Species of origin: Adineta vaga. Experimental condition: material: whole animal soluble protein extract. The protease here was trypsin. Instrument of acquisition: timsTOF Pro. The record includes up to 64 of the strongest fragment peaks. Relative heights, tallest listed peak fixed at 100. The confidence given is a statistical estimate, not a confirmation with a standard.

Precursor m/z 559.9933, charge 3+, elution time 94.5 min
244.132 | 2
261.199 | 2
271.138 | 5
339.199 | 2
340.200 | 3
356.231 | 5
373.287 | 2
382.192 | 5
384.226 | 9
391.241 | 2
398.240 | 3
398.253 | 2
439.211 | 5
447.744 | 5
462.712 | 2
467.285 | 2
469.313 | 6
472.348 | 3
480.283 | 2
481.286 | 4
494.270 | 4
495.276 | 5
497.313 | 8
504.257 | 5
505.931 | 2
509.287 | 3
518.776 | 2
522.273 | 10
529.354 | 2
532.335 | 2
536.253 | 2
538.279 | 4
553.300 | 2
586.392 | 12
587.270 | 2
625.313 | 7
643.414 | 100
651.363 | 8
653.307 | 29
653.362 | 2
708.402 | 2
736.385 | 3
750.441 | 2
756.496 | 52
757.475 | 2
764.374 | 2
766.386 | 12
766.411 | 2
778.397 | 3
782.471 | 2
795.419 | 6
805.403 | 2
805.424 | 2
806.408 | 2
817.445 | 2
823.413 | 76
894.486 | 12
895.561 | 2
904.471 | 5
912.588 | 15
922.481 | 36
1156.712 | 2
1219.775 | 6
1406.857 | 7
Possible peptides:
- DGVLHMLGVIGNVLIK, probability 99%
Chemical formula: C76H132N20O20S
Cleavages seen: 9 of 15
Order taken from the database: D1-V3, L4-H5, V13-K16
Peak annotations:
244.132 | 2 a3
261.199 | 2 unknown
271.138 | 5 internal GNV
339.199 | 2 unknown
340.200 | 3 unknown
356.231 | 5 unknown
373.287 | 2 unknown
382.192 | 5 internal LHM
384.226 | 9 internal VIGN
391.241 | 2 unknown
398.240 | 3 unknown
398.253 | 2 unknown
439.211 | 5 internal HMLG
447.744 | 5 unknown
462.712 | 2 unknown
467.285 | 2 unknown
469.313 | 6 unknown
472.348 | 3 y4
480.283 | 2 unknown
481.286 | 4 unknown
494.270 | 4 unknown
495.276 | 5 internal LHML
497.313 | 8 unknown
504.257 | 5 b5-H2O
505.931 | 2 unknown
509.287 | 3 unknown
518.776 | 2 unknown
522.273 | 10 unknown
529.354 | 2 unknown
532.335 | 2 unknown
536.253 | 2 unknown
538.279 | 4 unknown
553.300 | 2 unknown
586.392 | 12 y5
587.270 | 2 unknown
625.313 | 7 a6
643.414 | 100 y6
651.363 | 8 unknown
653.307 | 29 b6
653.362 | 2 unknown
708.402 | 2 unknown
736.385 | 3 unknown
750.441 | 2 unknown
756.496 | 52 y7
757.475 | 2 unknown
764.374 | 2 unknown
766.386 | 12 b7
766.411 | 2 unknown
778.397 | 3 unknown
782.471 | 2 unknown
795.419 | 6 a8
805.403 | 2 b8-H2O
805.424 | 2 unknown
806.408 | 2 b8-H2O+i
817.445 | 2 unknown
823.413 | 76 b8
894.486 | 12 a9
895.561 | 2 y9-NH3
904.471 | 5 b9-H2O
912.588 | 15 y9
922.481 | 36 b9
1156.712 | 2 y11
1219.775 | 6 unknown
1406.857 | 7 y13